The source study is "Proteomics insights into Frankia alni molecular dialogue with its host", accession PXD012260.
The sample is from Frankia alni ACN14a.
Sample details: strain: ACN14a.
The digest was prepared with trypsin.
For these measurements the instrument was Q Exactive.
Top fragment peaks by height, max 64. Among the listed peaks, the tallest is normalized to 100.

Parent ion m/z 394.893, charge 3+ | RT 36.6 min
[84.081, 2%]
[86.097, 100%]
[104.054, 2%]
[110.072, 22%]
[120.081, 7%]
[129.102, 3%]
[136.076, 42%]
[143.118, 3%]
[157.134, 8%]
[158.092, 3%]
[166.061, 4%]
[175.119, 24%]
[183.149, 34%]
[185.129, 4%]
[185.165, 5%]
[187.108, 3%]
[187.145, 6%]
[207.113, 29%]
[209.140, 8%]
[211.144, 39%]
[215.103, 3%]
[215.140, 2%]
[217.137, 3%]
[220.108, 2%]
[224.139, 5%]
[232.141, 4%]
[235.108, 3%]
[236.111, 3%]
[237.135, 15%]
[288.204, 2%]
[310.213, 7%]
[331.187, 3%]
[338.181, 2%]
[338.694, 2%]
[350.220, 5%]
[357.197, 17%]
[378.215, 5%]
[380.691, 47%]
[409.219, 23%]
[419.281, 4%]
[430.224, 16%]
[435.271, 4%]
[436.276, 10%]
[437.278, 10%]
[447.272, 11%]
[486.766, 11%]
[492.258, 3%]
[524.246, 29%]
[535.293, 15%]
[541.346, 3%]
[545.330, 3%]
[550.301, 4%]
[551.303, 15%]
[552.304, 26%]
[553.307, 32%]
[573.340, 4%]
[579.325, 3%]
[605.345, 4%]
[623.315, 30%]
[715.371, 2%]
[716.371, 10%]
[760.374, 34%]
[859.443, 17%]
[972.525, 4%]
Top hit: IPLVHVDAYR (secure, 99%)
PTMs: none
Explained intensity: 74%
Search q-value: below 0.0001
From protein: tRNA threonylcarbamoyladenosine biosynthesis protein TsaE (FRAAL1127, Q0RRM6)
Taxon: Frankia alni
Precursor neutral mass: 1181.657 Da
Order not fixed by the main ion series: none
Peak assignments:
- 86.097: immonium L/I
- 380.691: y6++
- 136.076: immonium Y
- 211.144: b2
- 183.149: a2
- 760.374: y6
- 623.315: y5
- 207.113: AY-CO internal
- 524.246: y4
- 175.119: y1
- 409.219: y3
- 110.072: immonium H
- 357.197: y9+++
- 859.443: y7
- 430.224: y7++
- 237.135: VH internal
- 535.293: y9++
- 486.766: y8++
- 447.272: PLVH internal
- 209.140: VH-CO internal
- 310.213: PLV internal
- 350.220: LVH internal
- 972.525: y8
- 187.108: VD-CO internal
- 158.092: y1-NH3
- 235.108: AY internal
- 215.103: VD internal
- 338.181: y2